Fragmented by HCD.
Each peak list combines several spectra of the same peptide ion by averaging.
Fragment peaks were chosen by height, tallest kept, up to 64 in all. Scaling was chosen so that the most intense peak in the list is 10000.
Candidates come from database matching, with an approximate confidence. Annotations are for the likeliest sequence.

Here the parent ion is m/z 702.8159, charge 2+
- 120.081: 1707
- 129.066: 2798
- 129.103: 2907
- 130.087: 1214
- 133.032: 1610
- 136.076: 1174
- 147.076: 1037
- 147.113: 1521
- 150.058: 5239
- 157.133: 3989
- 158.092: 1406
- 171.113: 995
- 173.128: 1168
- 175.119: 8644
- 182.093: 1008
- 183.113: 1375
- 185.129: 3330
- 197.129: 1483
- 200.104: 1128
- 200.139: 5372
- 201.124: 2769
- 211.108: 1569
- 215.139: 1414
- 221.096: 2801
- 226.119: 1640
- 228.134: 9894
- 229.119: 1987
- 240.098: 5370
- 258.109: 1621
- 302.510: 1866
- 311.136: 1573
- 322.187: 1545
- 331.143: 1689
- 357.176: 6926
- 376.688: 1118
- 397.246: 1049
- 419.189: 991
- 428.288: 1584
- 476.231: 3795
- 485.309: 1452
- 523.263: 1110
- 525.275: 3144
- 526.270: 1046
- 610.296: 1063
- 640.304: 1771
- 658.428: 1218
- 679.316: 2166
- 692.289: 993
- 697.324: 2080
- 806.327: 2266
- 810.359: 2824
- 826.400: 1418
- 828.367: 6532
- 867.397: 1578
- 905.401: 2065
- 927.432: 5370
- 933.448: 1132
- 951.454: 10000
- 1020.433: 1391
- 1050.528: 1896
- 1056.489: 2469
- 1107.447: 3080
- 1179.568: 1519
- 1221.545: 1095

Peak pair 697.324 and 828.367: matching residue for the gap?
Gap 131.043: methionine (M), residue mass 131.040.

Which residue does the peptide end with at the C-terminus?
Methionine, M.

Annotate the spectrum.
y_1	150.058
y_2	221.096
b_2	185.129
b_3	322.187
b_5	523.263
b_6	610.296
b_7	697.324
b_8	828.367
b_9	927.432
b_10	1056.489
y_3-H2O	331.143
b_7-H2O	679.316
b_8-H2O	810.359
a_2	157.133
internal VEQ	357.176

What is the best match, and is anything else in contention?
LAHNSSSMVEQAM
Reliability: 99%
Other candidates: none

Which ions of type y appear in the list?
y1 and y2.